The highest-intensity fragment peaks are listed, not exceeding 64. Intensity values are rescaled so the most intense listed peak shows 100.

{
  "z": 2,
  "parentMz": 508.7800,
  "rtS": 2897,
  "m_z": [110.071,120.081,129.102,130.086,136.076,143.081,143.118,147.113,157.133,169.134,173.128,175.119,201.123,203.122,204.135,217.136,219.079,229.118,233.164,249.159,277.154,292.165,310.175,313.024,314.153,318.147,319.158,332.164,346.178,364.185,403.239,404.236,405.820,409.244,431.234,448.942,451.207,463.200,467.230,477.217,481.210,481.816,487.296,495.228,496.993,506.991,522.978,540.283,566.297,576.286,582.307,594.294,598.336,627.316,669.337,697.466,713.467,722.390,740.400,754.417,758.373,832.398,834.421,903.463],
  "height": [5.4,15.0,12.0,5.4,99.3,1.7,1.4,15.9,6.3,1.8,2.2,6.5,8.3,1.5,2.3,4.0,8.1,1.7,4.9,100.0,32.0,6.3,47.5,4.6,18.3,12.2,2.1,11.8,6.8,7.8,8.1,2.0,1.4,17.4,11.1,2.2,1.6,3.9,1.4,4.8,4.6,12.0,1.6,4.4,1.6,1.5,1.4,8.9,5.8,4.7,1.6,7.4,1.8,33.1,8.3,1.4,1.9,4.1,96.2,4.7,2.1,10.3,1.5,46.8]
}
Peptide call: IYLSMVYK - strong, 90%
Modifications: none | Precursor mass error: +4.1 ppm | Backbone bonds with an ion: 7 of 7 | Protein: Cytosolic endo-beta-N-acetylglucosaminidase (ENGASE, Q8NFI3) | Location: 493-500 | Residues the ladder does not order: none
Peak annotations:
249.159: a2+
136.076: imm Y
740.400: y6+
310.175: y2+
903.463: y7+
627.316: y5+
277.154: b2+
314.153: int(LSM-H2O)
409.244: y3+
147.113: y1+
318.147: int(SMV)
129.102: y1-H2O+
332.164: int(LSM)
431.234: int(LSMV)
540.283: y4+
201.123: int(LS)
219.079: int(SM)
364.185: int(YLS)
346.178: int(YLS-H2O)
292.165: y2-H2O+
130.086: y1-NH3+
481.210: int(SMVY)
495.228: int(YLSM)
722.390: y6-H2O+
173.128: int(LS-CO)

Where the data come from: Sample organism: Homo sapiens. Digested with trypsin. The fragmentation method was HCD.